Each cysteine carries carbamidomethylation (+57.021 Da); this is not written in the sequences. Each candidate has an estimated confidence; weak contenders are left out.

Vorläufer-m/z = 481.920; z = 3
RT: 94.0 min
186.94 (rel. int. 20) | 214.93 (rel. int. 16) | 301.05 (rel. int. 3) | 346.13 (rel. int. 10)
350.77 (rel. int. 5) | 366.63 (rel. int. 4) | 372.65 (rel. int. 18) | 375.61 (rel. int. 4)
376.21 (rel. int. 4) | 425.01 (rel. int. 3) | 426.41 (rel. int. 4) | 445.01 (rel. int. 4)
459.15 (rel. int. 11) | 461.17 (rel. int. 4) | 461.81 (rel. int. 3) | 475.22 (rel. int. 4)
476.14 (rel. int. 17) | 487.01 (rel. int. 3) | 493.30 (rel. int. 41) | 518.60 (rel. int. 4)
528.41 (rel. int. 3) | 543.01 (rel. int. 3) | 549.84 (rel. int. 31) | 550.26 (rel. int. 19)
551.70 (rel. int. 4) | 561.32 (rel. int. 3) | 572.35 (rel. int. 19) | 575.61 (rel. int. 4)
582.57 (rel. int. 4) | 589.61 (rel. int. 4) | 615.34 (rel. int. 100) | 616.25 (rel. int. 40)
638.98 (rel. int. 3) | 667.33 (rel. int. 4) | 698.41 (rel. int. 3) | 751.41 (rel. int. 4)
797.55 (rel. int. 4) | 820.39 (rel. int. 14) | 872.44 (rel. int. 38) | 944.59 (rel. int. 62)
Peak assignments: 615.34 (y10++), 493.30 (y8++), 872.44 (y7), 549.84 (y9++), 186.94 (a2), 572.35 (b5), 372.65 (y6++), 476.14 (parent-H2O+++), 214.93 (b2), 459.15 (b4), 346.13 (b3), 350.77 (b6++), 797.55 (b7)
Candidate peptides:
1) DVMLIKPDEMPR 0.99
PTMs: none | Bond coverage: 6 of 11 | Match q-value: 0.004 | Protein match: AMP-dependent synthetase/ligase (dnm_067740, A0A975BSC3) | Protein's organism: Desulfonema magnum | Residues whose order the peaks leave open: D1-V2, D8-R12

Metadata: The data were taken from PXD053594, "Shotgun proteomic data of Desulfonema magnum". The material is from Desulfonema magnum str. Montpellier. Cell pellets lysed in urea/thiourea buffer, reduced, alkylated, in-solution trypsin digest (1 µg); nanoLC trap-column with 25 cm C18 column, 240 min gradient; captive spray ESI, amaZon speed ETD ion trap, positive mode, top-20 MS/MS. The sample: material: cells; medium: succinate; extract: whole-cell lysate, in-solution tryptic digest (shotgun). enzyme=trypsin. Measured on Bruker Daltonics amaZon series. Fragments were measured at unit resolution, so match them within 0.5 m/z.